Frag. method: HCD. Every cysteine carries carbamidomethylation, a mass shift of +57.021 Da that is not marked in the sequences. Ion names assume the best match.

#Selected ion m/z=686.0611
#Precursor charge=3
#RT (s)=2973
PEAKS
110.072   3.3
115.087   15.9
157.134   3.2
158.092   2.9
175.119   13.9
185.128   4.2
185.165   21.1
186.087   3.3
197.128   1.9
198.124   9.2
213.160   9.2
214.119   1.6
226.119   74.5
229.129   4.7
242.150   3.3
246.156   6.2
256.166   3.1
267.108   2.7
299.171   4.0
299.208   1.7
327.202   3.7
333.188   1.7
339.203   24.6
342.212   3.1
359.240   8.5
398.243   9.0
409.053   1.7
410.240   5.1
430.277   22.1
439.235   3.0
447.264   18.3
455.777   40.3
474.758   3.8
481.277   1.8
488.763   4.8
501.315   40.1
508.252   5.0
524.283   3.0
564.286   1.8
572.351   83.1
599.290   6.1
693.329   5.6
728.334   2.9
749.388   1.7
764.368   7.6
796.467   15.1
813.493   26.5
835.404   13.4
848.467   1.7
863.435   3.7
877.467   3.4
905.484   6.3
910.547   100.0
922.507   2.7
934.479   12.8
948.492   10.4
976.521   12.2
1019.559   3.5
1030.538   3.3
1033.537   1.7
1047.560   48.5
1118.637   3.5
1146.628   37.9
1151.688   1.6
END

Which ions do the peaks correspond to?
175.119 → y_1 +R
246.156 → y_2 +A
359.240 → y_3 +L
430.277 → y_4 +A
501.315 → y_5 +A
572.351 → y_6 +A
813.493 → y_8 +QL
910.547 → y_9 +P
455.777 → y_9^2
1151.688 → y_12 +AAV
922.507 → y_18^2
213.160 → b_2 +VL
398.243 → b_4 +GQ
905.484 → b_8
976.521 → b_9 +A
488.763 → b_9^2
1047.560 → b_10 +A
524.283 → b_10^2
1146.628 → b_11 +V
158.092 → y_1-NH3
229.129 → y_2-NH3
342.212 → y_3-NH3
796.467 → y_8-NH3
447.264 → y_9-NH3^2
1030.538 → b_10-NH3
185.165 → a_2
1019.559 → a_10
1118.637 → a_11
157.134 → int LA-CO
185.128 → int LA
186.087 → int GQ
197.128 → int VP
198.124 → int PQ-CO
214.119 → int AAA
226.119 → int PQ
242.150 → int QL
256.166 → int LAA
267.108 → int HE
299.171 → int LGQ
327.202 → int LAAA
339.203 → int PQL
410.240 → int PQLA
481.277 → int PQLAA
508.252 → int LQHE
110.072 → imm H

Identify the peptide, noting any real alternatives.
1. VLGQLQHEAAVPQLAAALAR | very strong, 99%

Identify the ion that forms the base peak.
What appears at m/z 910.547 is y_9, namely the last 9 residues (PQLAAALAR), charge 1+.